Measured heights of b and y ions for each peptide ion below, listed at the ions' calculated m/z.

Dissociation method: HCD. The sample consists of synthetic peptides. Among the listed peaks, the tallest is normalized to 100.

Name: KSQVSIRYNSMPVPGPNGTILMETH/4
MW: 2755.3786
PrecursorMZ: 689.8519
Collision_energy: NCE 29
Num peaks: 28
156.077 58 y1
216.134 1 b2
257.124 11 y2
372.191 1 y6²⁺
386.167 6 y3
517.208 17 y4
556.774 15 y10²⁺
582.312 15 b10²⁺
585.285 3 y11²⁺
619.321 4 b17³⁺
630.292 28 y5
633.811 47 y12²⁺
638.328 6 b18³⁺
647.832 46 b11²⁺
696.359 25 b12²⁺
743.376 12 y6
745.893 100 b13²⁺
747.400 4 b21³⁺
822.930 22 b15²⁺
844.423 4 y7
901.445 7 y8
956.989 4 b18²⁺
1007.512 3 b19²⁺
1015.488 4 y9
1112.541 4 y10
1169.562 3 y11
1266.615 3 y12
1294.657 3 b11

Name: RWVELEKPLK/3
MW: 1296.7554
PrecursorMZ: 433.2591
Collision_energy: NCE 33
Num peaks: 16
147.113 71 y1
260.197 17 y2
343.188 29 b2
357.250 90 y3
364.239 5 y6²⁺
442.256 74 b3
485.345 24 y4
519.790 12 b8²⁺
571.299 100 b4
576.332 5 b9²⁺
614.387 24 y5
684.383 21 b5
727.471 14 y6
813.425 24 b6
856.514 5 y7
941.520 14 b7

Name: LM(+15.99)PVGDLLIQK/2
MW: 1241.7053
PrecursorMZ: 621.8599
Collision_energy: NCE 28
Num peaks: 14
147.113 4 y1
261.127 25 b2
275.171 2 y2
388.255 2 y3
457.248 1 b4
491.800 24 y9²⁺
501.340 1 y4
565.318 5 y10²⁺
614.424 3 y5
786.472 13 y7
855.464 1 b8
885.540 3 y8
968.549 8 b9
982.593 100 y9

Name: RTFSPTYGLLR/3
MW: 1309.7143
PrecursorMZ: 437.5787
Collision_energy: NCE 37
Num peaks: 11
175.119 55 y1
258.156 9 b2
288.203 17 y2
401.287 13 y3
405.224 26 b3
458.309 92 y4
492.257 100 b4
621.372 63 y5
690.357 16 b6
722.420 18 y6
819.472 4 y7

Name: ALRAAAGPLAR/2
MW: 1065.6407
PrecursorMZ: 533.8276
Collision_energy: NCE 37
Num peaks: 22
175.119 83 y1
185.128 20 b2
246.156 7 y2
306.185 7 b7²⁺
341.230 23 b3
354.711 22 b8²⁺
411.253 4 b9²⁺
412.267 4 b4
441.767 14 y9²⁺
446.772 3 b10²⁺
456.293 9 y4
483.304 6 b5
498.309 5 y10²⁺
513.314 33 y5
554.341 11 b6
584.352 38 y6
611.362 100 b7
655.389 52 y7
708.415 6 b8
726.426 99 y8
821.499 31 b9
892.536 25 b10

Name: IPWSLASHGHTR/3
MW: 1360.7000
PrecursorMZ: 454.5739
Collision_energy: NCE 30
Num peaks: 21
175.119 5 y1
211.144 7 b2
235.627 2 y4²⁺
276.167 5 y2
304.157 12 y5²⁺
347.673 11 y6²⁺
383.191 16 y7²⁺
413.226 9 y3
439.733 18 y8²⁺
470.247 37 y4
475.248 2 b9²⁺
483.249 100 y9²⁺
484.255 4 b4
576.289 84 y10²⁺
607.306 16 y5
624.815 41 y11²⁺
694.338 23 y6
765.375 27 y7
878.459 11 y8
965.491 25 y9
1151.570 4 y10

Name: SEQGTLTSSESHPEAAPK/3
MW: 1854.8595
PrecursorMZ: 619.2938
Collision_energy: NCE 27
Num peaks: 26
147.113 4 y1
217.082 44 b2
244.166 15 y2
315.203 4 y3
345.140 13 b3
386.240 4 y4
418.717 4 y8²⁺
483.238 3 y9²⁺
503.210 3 b5
526.754 7 y10²⁺
570.270 38 y11²⁺
612.335 20 y6
616.294 3 b6
620.794 55 y12²⁺
677.336 37 y13²⁺
717.341 3 b7
727.860 23 y14²⁺
749.394 4 y7
756.370 100 y15²⁺
804.373 3 b8
820.400 51 y16²⁺
836.426 6 y8
965.469 4 y9
1052.501 6 y10
1139.533 8 y11
1240.580 3 y12

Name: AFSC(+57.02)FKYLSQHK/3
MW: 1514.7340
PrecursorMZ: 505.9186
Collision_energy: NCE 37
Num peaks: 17
147.113 32 y1
219.113 43 b2
284.172 89 y2
306.145 2 b3
371.173 11 b6²⁺
388.208 1 y6²⁺
412.230 7 y3
452.256 6 y7²⁺
499.262 75 y4
525.790 14 y8²⁺
605.805 15 y9²⁺
612.346 55 y5
649.322 45 y10²⁺
722.856 7 y11²⁺
775.410 100 y6
903.505 42 y7
1050.573 27 y8

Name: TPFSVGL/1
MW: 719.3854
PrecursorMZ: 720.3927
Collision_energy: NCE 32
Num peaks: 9
189.123 14 y2
199.108 54 b2
288.192 9 y3
346.176 70 b3
375.224 7 y4
433.208 100 b4
532.277 20 b5
589.298 13 b6
619.345 24 y6

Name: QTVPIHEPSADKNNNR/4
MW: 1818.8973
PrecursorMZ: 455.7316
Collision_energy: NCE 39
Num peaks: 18
175.119 90 y1
230.114 7 b2
289.162 19 y2
323.175 13 y5²⁺
403.205 53 y3
416.207 20 y7²⁺
427.869 16 y11³⁺
435.226 6 b12³⁺
459.723 24 y8²⁺
508.249 47 y9²⁺
517.248 100 y4
641.300 10 y11²⁺
645.343 67 y5
760.370 31 y6
831.407 21 y7
918.439 39 y8
1015.492 85 y9
1144.534 11 y10